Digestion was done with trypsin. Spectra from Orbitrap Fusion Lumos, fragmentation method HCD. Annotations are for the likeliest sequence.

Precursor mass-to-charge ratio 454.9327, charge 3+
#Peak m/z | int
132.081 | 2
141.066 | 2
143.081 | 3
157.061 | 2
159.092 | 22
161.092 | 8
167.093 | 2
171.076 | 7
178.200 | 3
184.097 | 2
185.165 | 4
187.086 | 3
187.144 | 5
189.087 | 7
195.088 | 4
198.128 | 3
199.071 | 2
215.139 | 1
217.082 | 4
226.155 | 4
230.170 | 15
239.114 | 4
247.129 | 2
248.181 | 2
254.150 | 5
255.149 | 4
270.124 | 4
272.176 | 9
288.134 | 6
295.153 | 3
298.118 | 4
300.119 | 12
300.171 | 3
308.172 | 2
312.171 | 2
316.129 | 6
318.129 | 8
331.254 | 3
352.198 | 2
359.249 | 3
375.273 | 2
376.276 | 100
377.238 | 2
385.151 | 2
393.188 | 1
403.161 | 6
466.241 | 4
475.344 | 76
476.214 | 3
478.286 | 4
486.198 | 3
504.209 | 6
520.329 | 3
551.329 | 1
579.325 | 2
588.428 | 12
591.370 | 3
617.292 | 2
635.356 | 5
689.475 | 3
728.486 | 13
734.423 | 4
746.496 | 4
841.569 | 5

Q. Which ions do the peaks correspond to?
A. 376.276 (y1); 475.344 (y2); 588.428 (y3); 689.475 (y4); 746.496 (y5); 189.087 (b2); 318.129 (b3); 504.209 (b4); 617.292 (b5); 359.249 (y1-NH3); 728.486 (y5-H2O); 841.569 (y6-H2O); 171.076 (b2-H2O); 300.119 (b3-H2O); 486.198 (b4-H2O); 161.092 (a2); 476.214 (a4); 187.144 (int TL-CO); 199.071 (int SE-H2O); 215.139 (int TL); 217.082 (int SE); 272.176 (int WI-CO); 288.134 (int EW-CO); 298.118 (int EW-H2O); 300.171 (int WI); 316.129 (int EW); 385.151 (int SEW-H2O); 403.161 (int SEW); 159.092 (W immonium); 230.170 (tag ion)

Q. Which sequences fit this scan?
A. TSEWIGTLVK[TMT6plex]
Assignment confidence: 99%

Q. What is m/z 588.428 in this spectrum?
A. The identity of the m/z 588.428 peak is y3: the last 3 residues (LVK), charge 1+.

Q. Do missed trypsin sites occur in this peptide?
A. None present.

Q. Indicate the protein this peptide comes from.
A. NADPH-dependent 3-keto-steroid reductase Hsd3b5 (Hsd3b5, Q61694), residues 353 to 362.